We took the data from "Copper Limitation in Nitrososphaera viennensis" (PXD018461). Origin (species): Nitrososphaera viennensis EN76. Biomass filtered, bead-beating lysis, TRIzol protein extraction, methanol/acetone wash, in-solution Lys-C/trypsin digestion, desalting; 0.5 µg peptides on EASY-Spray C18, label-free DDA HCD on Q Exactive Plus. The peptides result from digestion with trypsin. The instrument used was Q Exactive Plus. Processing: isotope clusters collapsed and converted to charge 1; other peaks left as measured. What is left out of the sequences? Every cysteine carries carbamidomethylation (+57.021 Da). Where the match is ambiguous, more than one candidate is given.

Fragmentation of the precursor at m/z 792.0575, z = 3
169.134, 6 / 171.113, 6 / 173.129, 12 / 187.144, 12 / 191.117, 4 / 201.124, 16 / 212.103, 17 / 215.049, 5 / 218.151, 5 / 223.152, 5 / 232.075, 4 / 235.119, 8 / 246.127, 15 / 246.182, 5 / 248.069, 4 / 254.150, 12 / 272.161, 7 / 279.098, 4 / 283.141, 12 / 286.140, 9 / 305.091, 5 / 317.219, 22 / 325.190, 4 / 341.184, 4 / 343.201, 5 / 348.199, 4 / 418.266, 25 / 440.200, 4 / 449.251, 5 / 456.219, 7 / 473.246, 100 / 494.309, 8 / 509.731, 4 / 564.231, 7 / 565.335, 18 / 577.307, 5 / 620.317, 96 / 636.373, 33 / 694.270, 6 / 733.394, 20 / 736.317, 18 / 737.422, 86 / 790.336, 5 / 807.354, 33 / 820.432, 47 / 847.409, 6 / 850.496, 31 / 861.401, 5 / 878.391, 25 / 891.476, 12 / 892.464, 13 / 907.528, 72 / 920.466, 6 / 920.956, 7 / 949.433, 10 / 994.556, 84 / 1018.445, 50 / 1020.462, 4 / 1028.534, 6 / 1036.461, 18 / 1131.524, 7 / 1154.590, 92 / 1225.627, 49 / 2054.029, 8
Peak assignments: b2 171.113; y4-NH3++ 201.124; internal AC 232.075; y2 246.182; internal CS 248.069; internal ASL-H2O 254.150; internal ASL 272.161; internal DY 279.098; b3 286.140; internal CSG 305.091; y3 317.219; internal AASL 343.201; y4 418.266; b5 564.231; y5 565.335; y6 636.373; b7 736.317; y7 737.422; b8 807.354; b9 878.391; y9 907.528; b10 949.433; y10 994.556; b11-H2O 1018.445; b11 1036.461; b12-H2O 1131.524; y11 1154.590; y12 1225.627
Proposed peptide: LGDYDTAAAASLACSGLTAFTAVK [99%]
Mods: only the fixed ones
Elemental formula: C103H164N26O36S
Theoretical neutral mass: 2373.1522 Da
Explained intensity: 58%
Cleavages seen: 18 of 23
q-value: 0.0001
Protein: NAD-dependent alcohol dehydrogenase (adh2, A0A060HK42)
Protein positions: 148-171
Protein's organism: Nitrososphaera viennensis